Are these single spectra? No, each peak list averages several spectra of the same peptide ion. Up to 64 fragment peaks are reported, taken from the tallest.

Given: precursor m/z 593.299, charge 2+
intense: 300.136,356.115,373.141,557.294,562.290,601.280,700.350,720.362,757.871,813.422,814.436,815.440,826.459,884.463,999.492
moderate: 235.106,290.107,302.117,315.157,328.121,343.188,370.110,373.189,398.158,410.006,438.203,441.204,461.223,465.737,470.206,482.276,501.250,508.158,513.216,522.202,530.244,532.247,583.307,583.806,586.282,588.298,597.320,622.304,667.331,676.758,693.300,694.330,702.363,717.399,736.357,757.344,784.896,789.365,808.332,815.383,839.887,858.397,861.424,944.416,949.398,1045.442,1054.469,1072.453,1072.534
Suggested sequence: WDALVAPEER (firm)
Modifications: none; Matched intensity: 29%; Residues whose order the peaks leave open: P7-R10
Matched peaks: 700.350 y6, 601.280 y5, 999.492 y9, 373.141 b3, 884.463 y8, 813.422 y7, 530.244 y4, 513.216 y4-NH3

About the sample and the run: Source species: Zea mays. The spectra were recorded with CID fragmentation.